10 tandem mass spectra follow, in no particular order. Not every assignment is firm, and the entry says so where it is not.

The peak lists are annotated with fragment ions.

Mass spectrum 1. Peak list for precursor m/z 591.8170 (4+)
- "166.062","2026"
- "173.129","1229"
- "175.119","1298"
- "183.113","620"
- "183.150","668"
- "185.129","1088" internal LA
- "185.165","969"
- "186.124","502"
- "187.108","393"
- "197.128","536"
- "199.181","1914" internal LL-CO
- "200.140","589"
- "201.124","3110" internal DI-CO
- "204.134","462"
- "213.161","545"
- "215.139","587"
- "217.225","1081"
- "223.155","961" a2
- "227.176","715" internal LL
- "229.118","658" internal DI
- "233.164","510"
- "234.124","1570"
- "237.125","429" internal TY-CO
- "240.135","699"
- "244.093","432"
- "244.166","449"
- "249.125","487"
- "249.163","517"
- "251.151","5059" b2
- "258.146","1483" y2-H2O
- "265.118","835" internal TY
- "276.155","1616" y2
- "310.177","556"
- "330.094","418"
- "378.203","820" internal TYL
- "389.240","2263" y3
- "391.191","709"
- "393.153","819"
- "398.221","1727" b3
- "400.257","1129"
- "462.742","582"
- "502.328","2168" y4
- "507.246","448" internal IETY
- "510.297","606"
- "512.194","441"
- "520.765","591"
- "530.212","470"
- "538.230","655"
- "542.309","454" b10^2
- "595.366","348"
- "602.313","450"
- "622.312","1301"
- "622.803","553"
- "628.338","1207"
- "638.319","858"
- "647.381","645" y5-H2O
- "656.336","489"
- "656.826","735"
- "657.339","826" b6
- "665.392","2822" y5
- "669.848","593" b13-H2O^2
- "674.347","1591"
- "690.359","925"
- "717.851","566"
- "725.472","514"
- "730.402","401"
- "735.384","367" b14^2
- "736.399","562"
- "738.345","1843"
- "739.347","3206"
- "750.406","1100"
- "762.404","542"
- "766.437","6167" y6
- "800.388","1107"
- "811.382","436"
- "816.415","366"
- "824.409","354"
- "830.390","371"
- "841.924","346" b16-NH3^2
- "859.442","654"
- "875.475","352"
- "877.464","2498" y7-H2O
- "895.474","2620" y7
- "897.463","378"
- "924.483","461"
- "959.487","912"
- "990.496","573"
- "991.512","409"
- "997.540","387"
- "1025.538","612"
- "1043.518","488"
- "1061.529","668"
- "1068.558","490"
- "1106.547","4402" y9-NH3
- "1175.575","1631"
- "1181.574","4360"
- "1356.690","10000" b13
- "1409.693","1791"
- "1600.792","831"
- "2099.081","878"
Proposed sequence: IHFGTTGK(cam)LASADIETYLLEK
Est. probability: 60%
Next best: IHFGTTGKLASAD(cam)IETYLLEK (15%)
The peaks do not settle the modification site.

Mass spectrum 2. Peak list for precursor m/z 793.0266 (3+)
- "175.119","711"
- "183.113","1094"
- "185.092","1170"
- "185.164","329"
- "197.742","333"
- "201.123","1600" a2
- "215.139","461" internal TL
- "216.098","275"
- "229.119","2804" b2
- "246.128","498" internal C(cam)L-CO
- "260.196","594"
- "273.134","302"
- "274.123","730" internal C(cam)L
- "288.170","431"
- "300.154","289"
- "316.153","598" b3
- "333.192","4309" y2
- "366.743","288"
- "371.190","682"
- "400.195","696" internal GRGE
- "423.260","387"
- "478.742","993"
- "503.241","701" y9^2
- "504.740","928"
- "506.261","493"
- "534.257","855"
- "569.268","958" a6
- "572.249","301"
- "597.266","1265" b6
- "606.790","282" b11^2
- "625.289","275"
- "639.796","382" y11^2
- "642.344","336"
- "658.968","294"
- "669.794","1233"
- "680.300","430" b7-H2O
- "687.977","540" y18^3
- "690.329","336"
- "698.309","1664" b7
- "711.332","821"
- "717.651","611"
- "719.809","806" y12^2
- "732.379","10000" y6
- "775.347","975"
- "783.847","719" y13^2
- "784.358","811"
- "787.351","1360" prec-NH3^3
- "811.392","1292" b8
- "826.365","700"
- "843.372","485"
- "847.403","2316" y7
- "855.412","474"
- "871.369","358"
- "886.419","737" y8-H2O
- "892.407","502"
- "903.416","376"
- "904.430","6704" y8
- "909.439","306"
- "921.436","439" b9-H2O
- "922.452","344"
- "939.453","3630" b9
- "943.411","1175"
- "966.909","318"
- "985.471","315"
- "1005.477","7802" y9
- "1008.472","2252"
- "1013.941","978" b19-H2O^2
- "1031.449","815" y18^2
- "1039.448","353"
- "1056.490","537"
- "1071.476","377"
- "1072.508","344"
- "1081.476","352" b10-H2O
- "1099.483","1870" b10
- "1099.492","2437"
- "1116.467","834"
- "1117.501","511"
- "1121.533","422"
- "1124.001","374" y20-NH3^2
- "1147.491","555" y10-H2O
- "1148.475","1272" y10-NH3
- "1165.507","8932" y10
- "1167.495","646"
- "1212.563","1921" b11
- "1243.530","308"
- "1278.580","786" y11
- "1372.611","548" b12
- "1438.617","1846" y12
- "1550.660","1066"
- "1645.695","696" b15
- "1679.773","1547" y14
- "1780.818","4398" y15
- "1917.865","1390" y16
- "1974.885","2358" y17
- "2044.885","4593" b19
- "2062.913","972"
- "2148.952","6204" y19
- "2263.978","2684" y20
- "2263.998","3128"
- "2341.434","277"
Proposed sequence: IDSSGHTLQC(cam)LC(cam)TGN(deam)GRGEWK
Est. probability: 99%
Molecular formula: C97H153N31O35S2
Error: -0.3 ppm
Protein match: Fibronectin (fn1b, A2CEW3)
Residues whose order the peaks leave open: G16-E19, W20-K21

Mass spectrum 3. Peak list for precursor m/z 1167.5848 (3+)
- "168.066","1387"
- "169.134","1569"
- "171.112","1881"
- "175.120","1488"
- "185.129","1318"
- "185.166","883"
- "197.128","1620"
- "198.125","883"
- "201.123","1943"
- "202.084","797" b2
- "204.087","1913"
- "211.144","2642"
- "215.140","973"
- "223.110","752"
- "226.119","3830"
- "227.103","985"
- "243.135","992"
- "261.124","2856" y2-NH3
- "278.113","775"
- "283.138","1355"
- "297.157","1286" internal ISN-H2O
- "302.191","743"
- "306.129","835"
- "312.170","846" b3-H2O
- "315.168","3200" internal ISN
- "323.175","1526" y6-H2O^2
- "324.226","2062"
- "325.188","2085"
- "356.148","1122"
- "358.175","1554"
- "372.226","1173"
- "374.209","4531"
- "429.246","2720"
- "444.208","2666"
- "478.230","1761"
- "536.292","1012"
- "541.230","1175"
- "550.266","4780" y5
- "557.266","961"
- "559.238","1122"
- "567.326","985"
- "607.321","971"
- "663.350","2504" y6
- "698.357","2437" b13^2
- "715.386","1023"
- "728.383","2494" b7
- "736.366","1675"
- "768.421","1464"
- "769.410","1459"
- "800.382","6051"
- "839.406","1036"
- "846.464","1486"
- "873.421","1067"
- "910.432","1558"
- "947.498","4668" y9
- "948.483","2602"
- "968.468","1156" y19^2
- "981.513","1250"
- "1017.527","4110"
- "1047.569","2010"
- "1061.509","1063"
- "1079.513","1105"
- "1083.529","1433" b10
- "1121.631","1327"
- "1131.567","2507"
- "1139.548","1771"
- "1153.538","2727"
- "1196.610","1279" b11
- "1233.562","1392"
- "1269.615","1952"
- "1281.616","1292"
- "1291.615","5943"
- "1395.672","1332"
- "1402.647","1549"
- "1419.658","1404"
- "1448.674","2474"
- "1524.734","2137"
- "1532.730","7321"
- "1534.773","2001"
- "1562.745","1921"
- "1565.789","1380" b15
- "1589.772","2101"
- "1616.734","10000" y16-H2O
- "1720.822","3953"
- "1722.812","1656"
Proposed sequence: NSKPVTTPEEIAQVATISAN(deam)GDTEVGNIISNAMK
Est. probability: 25%
Next best: NSKPVTTPEEIAQVATISANGDTEVGNIISNAMK picked at isotope +1 (5%); NSKPVTTPEEIAQ(deam)VATISANGDTEVGNIISNAMK (5%)

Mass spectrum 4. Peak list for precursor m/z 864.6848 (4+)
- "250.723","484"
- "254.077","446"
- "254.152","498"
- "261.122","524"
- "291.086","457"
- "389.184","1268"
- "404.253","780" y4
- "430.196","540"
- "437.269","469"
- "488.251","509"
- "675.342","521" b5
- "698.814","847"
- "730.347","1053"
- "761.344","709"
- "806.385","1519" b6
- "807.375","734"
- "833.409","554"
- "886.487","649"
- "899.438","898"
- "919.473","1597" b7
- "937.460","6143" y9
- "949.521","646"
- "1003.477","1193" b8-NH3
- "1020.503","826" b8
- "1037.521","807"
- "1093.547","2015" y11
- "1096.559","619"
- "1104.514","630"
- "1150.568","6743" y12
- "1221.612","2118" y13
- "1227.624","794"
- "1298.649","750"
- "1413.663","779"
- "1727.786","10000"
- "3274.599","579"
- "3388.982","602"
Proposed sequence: DFIK(cam)NMITGTSQADC(cam)AVLIVAGGVGEFEAGISK
Est. probability: 20%
Next best: (cam)-DFIKNMITGTSQADC(cam)AVLIVAGGVGEFEAGISK (15%)
The peaks do not settle the modification site.

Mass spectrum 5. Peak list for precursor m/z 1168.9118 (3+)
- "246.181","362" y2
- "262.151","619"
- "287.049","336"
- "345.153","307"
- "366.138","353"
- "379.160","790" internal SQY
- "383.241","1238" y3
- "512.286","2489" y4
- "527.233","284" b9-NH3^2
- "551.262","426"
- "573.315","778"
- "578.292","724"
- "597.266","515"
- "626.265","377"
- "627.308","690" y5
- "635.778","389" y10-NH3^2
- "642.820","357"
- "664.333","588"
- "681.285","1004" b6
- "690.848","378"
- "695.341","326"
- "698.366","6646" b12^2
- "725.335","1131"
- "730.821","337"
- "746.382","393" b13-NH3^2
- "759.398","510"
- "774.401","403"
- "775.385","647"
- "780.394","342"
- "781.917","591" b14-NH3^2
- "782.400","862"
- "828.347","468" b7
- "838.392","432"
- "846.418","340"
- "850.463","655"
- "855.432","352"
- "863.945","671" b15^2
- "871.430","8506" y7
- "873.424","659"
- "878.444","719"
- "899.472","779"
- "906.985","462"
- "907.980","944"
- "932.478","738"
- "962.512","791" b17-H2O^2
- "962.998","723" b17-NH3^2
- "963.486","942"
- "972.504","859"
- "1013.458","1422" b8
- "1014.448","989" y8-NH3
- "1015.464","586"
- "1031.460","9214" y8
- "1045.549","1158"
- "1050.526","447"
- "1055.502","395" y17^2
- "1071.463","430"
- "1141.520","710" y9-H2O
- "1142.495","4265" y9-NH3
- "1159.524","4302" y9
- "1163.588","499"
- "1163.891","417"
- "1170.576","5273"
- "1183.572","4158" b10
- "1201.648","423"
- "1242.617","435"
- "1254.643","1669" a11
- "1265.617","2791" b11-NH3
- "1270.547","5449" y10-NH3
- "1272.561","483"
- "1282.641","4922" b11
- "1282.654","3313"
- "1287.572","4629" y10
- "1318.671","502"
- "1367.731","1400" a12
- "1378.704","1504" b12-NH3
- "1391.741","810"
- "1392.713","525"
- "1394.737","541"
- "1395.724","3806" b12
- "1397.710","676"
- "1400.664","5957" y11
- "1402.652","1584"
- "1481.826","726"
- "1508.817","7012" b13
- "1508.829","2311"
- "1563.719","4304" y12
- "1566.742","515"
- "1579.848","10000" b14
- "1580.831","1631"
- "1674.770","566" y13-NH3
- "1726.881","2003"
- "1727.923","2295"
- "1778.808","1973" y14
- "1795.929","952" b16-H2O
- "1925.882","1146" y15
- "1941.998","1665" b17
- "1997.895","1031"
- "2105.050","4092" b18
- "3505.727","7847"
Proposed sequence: DLGEEHFK(cam)GLVLIAFSQYLQQC(cam)PFDEHVK
Est. probability: 75%

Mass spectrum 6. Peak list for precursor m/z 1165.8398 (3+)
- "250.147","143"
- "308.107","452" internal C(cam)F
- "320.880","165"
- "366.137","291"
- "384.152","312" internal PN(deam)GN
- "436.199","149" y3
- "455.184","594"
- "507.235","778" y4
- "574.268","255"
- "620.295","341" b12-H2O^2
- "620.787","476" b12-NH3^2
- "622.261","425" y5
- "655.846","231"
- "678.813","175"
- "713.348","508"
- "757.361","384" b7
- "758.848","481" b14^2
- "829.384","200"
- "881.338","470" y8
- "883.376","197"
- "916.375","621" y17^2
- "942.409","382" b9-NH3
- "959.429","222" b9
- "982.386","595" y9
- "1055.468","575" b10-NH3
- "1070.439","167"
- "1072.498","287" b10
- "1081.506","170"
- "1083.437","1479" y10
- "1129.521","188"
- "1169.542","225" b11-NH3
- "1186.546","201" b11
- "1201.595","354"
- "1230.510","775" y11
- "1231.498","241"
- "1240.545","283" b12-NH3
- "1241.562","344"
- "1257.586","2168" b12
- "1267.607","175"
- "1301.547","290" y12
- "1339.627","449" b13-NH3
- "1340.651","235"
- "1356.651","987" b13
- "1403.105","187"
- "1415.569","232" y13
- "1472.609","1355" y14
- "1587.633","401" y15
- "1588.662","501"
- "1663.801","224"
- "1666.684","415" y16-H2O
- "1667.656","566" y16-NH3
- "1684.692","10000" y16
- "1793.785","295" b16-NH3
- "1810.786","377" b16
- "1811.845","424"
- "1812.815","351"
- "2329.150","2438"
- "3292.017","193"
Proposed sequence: QSFTGHVSDINAVC(cam)FFPN(deam)GNAFTTGSDDATC(cam)R picked at isotope +1
Est. probability: 90%
Molecular formula: C148H216N42O53S2
Residues whose order the peaks leave open: Q1-V7, S8-D9, G25-D27, T30-R32

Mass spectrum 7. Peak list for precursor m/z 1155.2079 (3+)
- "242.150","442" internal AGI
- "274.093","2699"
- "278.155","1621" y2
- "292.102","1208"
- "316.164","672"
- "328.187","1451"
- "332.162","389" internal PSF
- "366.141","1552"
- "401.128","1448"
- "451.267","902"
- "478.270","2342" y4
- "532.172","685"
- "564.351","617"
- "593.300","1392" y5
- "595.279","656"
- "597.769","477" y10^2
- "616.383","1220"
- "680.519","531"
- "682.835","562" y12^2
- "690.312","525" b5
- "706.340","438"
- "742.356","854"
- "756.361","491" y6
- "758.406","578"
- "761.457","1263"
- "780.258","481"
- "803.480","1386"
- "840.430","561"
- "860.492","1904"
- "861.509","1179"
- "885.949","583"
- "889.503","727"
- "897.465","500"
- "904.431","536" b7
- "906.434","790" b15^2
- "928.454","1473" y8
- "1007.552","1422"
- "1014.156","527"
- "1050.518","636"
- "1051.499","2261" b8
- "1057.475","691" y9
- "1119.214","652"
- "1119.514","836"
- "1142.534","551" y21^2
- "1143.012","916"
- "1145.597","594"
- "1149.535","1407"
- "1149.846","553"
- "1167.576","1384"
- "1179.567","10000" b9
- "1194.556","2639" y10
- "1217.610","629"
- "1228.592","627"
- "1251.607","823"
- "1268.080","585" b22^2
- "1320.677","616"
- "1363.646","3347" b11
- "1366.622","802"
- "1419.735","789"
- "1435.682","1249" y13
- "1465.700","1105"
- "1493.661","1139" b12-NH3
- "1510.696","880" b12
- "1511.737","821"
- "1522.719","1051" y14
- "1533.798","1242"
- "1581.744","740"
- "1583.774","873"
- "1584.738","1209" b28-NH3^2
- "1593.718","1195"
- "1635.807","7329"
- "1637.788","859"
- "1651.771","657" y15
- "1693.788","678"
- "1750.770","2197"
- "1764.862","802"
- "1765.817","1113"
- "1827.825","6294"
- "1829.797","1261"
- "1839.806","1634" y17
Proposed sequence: FRC(cam)PETLFQPSFIGMESAGIHETAYN(deam)SIMK picked at isotope +1
Est. probability: 90%
Molecular formula: C154H232N38O47S3
Residues whose order the peaks leave open: F1-E5, T6-L7, P10-S11, G14-M15, G19-I20, T23-A24, S27-I28, M29-K30

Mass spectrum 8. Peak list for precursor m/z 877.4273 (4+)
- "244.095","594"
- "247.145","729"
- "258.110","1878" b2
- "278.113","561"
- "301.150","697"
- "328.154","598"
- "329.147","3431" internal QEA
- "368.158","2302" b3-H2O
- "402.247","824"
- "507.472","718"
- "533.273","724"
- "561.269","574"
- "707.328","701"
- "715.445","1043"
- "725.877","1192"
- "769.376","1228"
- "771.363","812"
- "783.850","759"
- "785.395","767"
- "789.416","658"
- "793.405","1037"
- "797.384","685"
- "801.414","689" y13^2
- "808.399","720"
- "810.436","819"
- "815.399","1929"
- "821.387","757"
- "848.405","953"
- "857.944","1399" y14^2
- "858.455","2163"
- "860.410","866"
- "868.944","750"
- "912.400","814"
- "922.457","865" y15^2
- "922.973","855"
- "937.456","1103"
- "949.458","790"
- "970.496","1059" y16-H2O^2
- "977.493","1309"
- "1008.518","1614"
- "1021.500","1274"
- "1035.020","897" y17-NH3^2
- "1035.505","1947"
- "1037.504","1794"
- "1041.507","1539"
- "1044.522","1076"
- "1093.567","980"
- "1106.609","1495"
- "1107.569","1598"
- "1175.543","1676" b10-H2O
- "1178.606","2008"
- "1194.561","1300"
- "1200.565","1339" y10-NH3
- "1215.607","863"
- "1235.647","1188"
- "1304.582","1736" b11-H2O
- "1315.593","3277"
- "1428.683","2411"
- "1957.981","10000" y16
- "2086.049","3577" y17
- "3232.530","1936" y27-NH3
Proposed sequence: EQQEAIEHIDEVQNEIDRLNEQASE(cam)EILK
Est. probability: 10%
Next best: EQQEAIEHIDEVQNEIDRLNEQASEE(cam)ILK (10%); EQQEAIEHIDEVQNEIDRLNE(cam)QASEEILK (10%); EQQEAIEHIDEVQNEID(cam)RLNEQASEEILK (5%)
The peaks do not settle the modification site.

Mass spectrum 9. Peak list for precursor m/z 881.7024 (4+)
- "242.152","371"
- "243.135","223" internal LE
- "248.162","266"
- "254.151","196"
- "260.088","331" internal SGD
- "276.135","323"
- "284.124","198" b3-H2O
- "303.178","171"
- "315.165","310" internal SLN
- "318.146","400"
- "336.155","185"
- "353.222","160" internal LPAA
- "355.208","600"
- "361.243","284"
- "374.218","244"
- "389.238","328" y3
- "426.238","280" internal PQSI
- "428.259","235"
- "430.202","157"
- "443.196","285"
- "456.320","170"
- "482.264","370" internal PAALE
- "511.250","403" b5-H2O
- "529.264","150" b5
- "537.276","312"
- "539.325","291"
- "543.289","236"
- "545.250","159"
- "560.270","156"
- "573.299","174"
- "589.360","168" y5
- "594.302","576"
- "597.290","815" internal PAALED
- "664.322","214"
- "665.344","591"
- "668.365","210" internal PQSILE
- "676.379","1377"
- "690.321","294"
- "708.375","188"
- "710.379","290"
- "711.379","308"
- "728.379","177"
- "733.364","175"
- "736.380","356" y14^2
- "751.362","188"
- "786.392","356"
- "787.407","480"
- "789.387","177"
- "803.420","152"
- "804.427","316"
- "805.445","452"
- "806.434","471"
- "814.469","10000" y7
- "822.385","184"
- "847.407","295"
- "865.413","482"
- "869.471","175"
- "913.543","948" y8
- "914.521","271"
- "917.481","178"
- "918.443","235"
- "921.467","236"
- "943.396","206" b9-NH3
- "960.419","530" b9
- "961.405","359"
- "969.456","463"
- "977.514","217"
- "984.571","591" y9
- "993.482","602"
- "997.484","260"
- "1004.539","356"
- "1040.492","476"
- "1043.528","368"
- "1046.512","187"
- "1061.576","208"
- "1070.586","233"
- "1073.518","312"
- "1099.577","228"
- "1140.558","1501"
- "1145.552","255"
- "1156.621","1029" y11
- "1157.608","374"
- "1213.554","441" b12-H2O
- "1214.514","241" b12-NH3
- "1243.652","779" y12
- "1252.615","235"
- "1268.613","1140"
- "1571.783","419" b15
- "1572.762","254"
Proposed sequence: EATNLC(cam)N(deam)GVLASLNLPAALEDLSGDAVPQSILEK
Est. probability: 90%
Molecular formula: C151H251N39O55S
Error: +1.2 ppm
Protein match: Programmed cell death 6-interacting protein (pdcd6ip, A0A8M2B6D5)
Residues whose order the peaks leave open: E1-L5, C6-V9, L10-L15, P16-E20, D21-L22, G24-D25, P28-Q29, S30-I31, L32-K34

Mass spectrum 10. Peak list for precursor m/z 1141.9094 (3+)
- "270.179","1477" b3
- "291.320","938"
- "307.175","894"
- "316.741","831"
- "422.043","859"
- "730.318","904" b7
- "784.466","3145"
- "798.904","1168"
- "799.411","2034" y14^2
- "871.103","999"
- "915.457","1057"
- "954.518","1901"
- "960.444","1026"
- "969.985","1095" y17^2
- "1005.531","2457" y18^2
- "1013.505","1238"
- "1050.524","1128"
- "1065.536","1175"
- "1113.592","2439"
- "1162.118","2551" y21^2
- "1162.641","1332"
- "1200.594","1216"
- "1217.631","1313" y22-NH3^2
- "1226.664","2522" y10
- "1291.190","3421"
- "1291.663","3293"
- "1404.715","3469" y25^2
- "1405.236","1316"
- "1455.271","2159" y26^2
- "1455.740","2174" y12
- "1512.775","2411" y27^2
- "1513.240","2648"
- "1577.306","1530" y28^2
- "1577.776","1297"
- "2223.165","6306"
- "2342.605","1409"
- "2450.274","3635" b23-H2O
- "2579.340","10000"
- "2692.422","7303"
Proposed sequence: GVIEDTDIEQVTLALLDAANDRDPVVQ(deam)EQVR picked at isotope +1
Est. probability: 35%
Next best: GVIEDTDIEQ(deam)VTLALLDAANDRDPVVQEQ(deam)VR (20%); GVIEDTDIEQ(deam)VTLALLDAANDRDPVVQ(deam)EQVR (20%); GVIEDTDIEQ(deam)VTLALLDAAN(deam)DRDPVVQEQVR (15%)
Protein match: Maestro heat-like repeat-containing protein family member 1 isoform X1 (mroh1, A0AC58HJS9)

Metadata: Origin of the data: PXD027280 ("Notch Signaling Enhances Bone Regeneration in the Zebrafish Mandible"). The sample derives from Danio rerio. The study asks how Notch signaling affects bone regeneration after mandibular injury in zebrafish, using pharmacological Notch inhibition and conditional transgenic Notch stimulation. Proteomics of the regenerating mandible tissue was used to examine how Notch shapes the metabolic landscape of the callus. Cleavage enzyme: trypsin. Spectra from Q Exactive HF. These are deconvoluted peaks, so an ion of higher charge, the precursor included, can appear at its 1+ m/z.